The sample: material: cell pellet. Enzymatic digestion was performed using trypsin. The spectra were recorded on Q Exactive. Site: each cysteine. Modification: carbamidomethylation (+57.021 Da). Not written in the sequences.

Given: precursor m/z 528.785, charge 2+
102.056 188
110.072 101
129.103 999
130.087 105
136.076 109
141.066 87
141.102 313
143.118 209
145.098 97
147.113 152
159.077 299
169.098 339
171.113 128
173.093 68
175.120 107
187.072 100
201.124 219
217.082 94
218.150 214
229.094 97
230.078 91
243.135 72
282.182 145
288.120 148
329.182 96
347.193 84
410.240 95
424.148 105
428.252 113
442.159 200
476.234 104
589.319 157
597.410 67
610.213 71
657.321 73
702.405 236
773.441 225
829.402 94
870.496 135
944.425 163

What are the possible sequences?
1. DAPALLEEAK, near certain

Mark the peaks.
147.113 (y(1) +K), 218.150 (y(2) +A), 347.193 (y(3) +E), 476.234 (y(4) +E), 589.319 (y(5) +L), 702.405 (y(6) +L), 773.441 (y(7) +A), 870.496 (y(8) +P), 187.072 (b(2) +DA), 129.103 (y(1)-18), 130.087 (y(1)-17), 201.124 (y(2)-17), 329.182 (y(3)-18), 159.077 (a(2)), 282.182 (internal PAL), 102.056 (Imm-E)

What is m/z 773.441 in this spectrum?
m/z 773.441 = y(7); the last 7 residues (ALLEEAK), charge 1+.

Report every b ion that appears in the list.
b2.

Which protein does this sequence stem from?
Guanylate cyclase domain-containing protein (HMPREF9195_01844, A0AA87TEE1, Treponema medium), residues 206 to 215.